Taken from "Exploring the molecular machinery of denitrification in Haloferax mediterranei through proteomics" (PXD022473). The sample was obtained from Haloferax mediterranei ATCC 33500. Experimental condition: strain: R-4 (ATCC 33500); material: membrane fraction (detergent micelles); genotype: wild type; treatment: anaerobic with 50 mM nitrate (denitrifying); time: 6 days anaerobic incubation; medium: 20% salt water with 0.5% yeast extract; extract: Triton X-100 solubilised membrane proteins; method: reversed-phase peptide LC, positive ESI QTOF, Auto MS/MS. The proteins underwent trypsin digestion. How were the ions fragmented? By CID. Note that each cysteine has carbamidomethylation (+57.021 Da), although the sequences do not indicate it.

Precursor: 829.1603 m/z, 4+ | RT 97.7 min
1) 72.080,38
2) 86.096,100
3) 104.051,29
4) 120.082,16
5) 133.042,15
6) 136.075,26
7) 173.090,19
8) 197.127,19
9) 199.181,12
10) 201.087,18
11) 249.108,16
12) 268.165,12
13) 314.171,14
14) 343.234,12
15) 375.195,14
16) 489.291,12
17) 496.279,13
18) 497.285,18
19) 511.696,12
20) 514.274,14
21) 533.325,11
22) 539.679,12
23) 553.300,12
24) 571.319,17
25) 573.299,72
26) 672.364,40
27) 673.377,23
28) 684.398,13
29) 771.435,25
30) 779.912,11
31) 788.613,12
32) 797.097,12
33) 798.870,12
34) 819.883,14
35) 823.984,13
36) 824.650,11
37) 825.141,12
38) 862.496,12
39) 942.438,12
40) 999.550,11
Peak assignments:
y3 +NNK: 375.195
y5 +PT: 573.299
y6 +V: 672.364
y7 +V: 771.435
y9 +DL: 999.550
b2 +EA: 201.087
b3 +I: 314.171
b6 +TVG: 571.319
b7 +I: 684.398
b5-H2O: 496.279
b6-H2O: 553.300
b9-H2O: 862.496
a2: 173.090
parent-H2O 4+: 824.650
PV internal: 197.127
GIP internal: 268.165
Imm-V: 72.080
Imm-L/I: 86.096
Imm-M: 104.051
Imm-C(cam): 133.042
Proposed peptide: EAITVGIPVIAMCDSNNQTSNVDLVVPTNNK [90%]
PTMs: only the fixed ones; Chemical formula: C139H233N39O50S2; Theoretical neutral mass: 3312.6330 Da; Error: -6.3 ppm; Share of listed intensity explained: 64%; Backbone bonds with an ion: 9 of 30; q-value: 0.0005; Precursor neutral mass: 3312.612 Da; Residues whose order the peaks leave open: E1-A2, T4-G6, P8-V22, D23-L24, P27-T28, N29-K31